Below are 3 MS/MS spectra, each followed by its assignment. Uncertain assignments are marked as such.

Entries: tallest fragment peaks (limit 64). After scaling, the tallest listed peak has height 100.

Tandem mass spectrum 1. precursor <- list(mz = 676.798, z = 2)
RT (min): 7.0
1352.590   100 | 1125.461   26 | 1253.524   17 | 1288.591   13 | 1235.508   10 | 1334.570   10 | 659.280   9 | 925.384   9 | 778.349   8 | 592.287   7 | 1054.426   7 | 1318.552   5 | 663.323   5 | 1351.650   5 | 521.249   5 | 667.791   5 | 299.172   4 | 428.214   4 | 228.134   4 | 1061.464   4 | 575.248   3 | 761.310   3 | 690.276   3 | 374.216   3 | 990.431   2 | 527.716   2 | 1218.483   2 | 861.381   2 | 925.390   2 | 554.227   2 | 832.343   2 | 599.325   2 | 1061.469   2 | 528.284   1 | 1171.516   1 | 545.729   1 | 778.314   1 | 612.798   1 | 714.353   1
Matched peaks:
ion	m/z
b2	228.134
b3	299.172
y3	374.216
b4	428.214
y4	521.249
y9++	527.716
y5-CH4SO	528.284
y10-H2O++	554.227
b5	575.248
y5	592.287
y6-CH4SO	599.325
y6	663.323
precursor-H2O++	667.791
b6	690.276
y7-CH4SO	714.353
b7	761.310
y7	778.349
b8	832.343
y8-CH4SO	861.381
y8	925.384
y9-CH4SO	990.431
y9	1054.426
y10-CH4SO	1061.464
y10	1125.461
y11-H2O	1235.508
y11	1253.524
precursor	1352.590
Proposed peptide: VQAEM(+15.99)DAAM(+15.99)QAR
Posterior probability: 99%
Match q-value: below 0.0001
Protein match: Mucin-associated surface protein (MASP) (Amuc_0866, B2UQG4)

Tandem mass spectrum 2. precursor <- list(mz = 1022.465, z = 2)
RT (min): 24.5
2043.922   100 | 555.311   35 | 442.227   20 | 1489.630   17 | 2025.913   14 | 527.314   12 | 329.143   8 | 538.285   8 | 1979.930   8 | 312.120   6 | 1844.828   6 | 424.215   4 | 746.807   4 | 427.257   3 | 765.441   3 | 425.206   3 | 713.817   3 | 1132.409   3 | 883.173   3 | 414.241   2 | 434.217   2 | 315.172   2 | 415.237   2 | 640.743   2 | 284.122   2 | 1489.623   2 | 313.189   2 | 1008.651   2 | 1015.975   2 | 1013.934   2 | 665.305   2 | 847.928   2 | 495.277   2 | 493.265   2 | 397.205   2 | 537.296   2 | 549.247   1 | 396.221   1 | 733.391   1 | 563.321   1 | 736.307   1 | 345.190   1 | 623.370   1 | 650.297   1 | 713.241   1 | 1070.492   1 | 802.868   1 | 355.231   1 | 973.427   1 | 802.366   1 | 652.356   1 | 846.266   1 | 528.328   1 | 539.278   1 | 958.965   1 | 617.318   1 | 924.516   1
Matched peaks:
ion	m/z
b3-NH3	312.120
b3	329.143
b4-H2O	424.215
b4-NH3	425.206
y3	434.217
b4	442.227
a5	527.314
b5-H2O	537.296
b5-NH3	538.285
y4	549.247
b5	555.311
y5	650.297
b6	652.356
y12-H2O++	736.307
b7	765.441
precursor-NH3++	1013.934
y9	1132.409
y12	1489.630
y15	1844.828
precursor	2043.922
Proposed peptide: QAELLPIFM(+15.99)GM(+15.99)MTDMQR
Posterior probability: 50%
Runners-up: QAELLPIFM(+15.99)GMM(+15.99)TDMQR (40%); QAELLPIFMGM(+15.99)M(+15.99)TDMQR (10%)
Too few site-determining ions to place the modification firmly.
Protein match: Mucin-associated surface protein (MASP) (Amuc_0866, B2UQG4)

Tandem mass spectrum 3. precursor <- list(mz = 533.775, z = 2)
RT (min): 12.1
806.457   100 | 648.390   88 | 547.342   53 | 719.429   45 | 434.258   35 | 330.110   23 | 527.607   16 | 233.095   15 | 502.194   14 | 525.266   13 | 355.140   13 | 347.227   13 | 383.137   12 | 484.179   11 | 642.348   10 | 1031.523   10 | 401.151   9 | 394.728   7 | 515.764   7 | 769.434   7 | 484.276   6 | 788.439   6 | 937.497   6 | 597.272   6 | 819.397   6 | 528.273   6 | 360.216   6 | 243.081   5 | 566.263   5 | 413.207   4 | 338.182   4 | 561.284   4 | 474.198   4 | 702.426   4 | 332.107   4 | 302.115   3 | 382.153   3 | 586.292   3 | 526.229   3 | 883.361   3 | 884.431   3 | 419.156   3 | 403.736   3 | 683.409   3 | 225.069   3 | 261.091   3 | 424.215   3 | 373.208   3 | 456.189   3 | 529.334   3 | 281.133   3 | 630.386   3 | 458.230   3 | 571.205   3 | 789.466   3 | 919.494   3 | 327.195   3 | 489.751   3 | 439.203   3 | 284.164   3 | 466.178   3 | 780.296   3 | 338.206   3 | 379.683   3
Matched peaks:
ion	m/z
a2	233.095
b2-H2O	243.081
b2	261.091
b3-H2O	330.110
y3	347.227
y7++	360.216
internal SATL	373.208
y8-H2O++	394.728
b4-H2O	401.151
y8++	403.736
b4	419.156
y4	434.258
b5-H2O	502.194
y5-H2O	529.334
y5	547.342
y6	648.390
y7	719.429
y8	806.457
y9-H2O	919.494
y9	937.497
Proposed peptide: EMSATLSTVK
Posterior probability: 99%
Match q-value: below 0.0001
Protein match: Mucin-associated surface protein (MASP) (Amuc_0866, B2UQG4)

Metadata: In terms of species, the sample is from Akkermansia muciniphila ATCC BAA-835. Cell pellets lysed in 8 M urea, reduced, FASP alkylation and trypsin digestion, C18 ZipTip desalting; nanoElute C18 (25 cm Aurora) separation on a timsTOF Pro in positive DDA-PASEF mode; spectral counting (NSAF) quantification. Enzyme: trypsin. What were the spectra measured on? timsTOF Pro.